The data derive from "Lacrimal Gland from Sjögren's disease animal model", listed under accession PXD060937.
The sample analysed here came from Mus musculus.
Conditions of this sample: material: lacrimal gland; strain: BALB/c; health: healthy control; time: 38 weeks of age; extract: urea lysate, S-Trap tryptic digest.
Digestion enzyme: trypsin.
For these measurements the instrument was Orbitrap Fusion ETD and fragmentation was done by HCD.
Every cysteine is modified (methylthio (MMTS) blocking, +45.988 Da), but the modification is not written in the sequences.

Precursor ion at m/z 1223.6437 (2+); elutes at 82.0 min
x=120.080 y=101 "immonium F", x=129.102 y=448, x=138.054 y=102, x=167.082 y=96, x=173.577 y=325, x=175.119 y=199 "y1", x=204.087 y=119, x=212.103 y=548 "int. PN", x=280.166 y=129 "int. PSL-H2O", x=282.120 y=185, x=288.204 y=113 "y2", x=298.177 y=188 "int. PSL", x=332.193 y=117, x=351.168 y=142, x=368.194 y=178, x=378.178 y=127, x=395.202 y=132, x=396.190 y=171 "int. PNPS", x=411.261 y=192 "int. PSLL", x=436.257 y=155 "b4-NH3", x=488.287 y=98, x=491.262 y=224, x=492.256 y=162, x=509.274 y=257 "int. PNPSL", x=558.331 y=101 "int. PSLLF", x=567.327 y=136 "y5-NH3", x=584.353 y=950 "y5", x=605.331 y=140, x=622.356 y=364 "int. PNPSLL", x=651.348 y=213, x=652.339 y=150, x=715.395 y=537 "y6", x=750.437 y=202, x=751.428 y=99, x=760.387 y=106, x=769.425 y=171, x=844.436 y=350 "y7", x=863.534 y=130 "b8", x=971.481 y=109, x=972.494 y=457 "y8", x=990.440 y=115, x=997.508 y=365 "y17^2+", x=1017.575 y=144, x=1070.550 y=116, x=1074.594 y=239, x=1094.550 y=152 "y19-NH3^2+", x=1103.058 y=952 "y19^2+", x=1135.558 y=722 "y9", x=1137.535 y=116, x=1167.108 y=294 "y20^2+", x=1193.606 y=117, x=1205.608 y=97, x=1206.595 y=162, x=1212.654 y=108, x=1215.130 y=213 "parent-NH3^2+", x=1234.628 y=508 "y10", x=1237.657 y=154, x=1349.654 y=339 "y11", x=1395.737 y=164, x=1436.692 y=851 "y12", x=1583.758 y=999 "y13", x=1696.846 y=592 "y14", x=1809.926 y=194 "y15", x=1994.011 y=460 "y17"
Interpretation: LKPNPSLLFSDVYQEMPAQLR (99%)
Mods: none; Formula: C111H176N28O32S; Error: +0.1 ppm; Backbone bonds with an ion: 16 of 20; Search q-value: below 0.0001; From protein: 2-oxoisovalerate dehydrogenase subunit alpha, mitochondrial (Bckdha, P50136); Residues: 398-418; Organism: Mus musculus; Stretches of unproven order: P3-N4, P5-S6, P17-Q19